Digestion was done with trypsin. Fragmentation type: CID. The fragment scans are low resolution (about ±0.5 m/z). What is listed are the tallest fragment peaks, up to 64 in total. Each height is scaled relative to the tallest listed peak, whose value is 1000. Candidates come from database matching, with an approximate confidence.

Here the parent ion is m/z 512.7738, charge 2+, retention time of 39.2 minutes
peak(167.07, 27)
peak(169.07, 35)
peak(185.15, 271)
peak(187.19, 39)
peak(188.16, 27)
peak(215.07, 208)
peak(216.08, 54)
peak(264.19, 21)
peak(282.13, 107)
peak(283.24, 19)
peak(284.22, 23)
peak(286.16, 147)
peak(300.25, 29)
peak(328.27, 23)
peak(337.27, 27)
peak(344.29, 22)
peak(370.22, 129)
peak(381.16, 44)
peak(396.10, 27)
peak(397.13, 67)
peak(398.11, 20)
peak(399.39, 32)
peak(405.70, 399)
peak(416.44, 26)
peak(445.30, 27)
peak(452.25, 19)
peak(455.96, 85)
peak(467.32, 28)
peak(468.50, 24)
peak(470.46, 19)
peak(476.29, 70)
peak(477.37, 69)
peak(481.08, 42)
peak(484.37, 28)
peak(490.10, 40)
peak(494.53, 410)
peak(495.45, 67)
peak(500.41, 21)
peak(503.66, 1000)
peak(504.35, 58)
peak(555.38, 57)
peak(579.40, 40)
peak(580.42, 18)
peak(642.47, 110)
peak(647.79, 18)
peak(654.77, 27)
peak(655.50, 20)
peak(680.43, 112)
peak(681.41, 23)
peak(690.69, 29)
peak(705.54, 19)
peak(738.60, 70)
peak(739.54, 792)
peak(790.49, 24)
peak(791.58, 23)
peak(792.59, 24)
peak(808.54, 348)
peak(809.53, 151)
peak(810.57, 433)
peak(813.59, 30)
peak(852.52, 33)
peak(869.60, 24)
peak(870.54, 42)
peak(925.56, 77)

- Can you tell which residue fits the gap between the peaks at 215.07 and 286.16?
  Delta = 71.09; match: alanine (A) (residue mass 71.04).

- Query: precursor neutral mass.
  The calculation (m/z − 1.00728) × 2 returns 1023.533 Da.

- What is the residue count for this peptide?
  It has 10 residues.

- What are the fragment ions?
  284.22 is y2 +EK[Label:13C(6)15N(2)], 555.38 is y5 +GTL, 642.47 is y6 +S, 739.54 is y7 +P, 370.22 is y7^2+, 810.57 is y8 +A, 405.70 is y8^2+, 925.56 is y9 +D, 215.07 is b2 +VD, 286.16 is b3 +A, 870.54 is b9, 792.59 is y8-H2O, 452.25 is b5-H2O, 852.52 is b9-H2O, 187.19 is a2, 503.66 is precursor-H2O^2+

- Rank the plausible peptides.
  #1 VDAPSGTLEK[Label:13C(6)15N(2)] (0.99)

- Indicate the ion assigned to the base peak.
  Peak at m/z 503.66, assigned precursor-H2O^2+: the whole peptide after loss of water.

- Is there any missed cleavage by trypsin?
  Count: 0.

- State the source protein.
  4-hydroxy-tetrahydrodipicolinate reductase (dapB, A6QGU7), residues 140 to 149.

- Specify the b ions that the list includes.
  b2, b3 and b9.